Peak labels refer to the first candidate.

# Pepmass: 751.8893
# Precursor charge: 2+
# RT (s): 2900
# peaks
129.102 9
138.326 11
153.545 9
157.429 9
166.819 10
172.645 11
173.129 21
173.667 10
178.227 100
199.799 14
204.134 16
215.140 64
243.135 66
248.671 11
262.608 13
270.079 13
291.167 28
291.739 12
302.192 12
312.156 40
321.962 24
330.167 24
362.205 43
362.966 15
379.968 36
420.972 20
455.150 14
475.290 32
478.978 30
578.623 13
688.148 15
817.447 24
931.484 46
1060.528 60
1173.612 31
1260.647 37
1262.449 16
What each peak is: {"243.135": "b2", "215.140": "a2", "1060.528": "y10", "931.484": "y9", "362.205": "y4", "312.156": "b3-H2O", "1260.647": "y12", "475.290": "y5", "1173.612": "y11", "291.167": "y3", "817.447": "y8", "330.167": "b3", "204.134": "y2", "129.102": "y1-H2O"}
Ranked matches:
1. IESIENNDIIASGK, 0.99
Theoretical neutral mass: 1501.7624 Da
Matched intensity: 54%
Backbone bonds with an ion: 9 of 13
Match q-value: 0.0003
Protein: WD repeat-containing protein 65, putative (PBANKA_1035700, A0A509AL87)
Residues: 428-441
Organism: Plasmodium berghei

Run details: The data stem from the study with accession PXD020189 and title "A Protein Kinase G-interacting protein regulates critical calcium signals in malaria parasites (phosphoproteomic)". The analysed material came from Plasmodium berghei ANKA. The study examines how the cGMP-dependent protein kinase PKG controls calcium signals in malaria parasites through its partner protein ICM1. Phosphoproteomic analysis in Plasmodium berghei gametocytes maps a densely phosphorylated ICM1 region whose phosphorylation depends on PKG activity. Cleavage enzyme: trypsin. The instrument in this experiment was Orbitrap Fusion Lumos.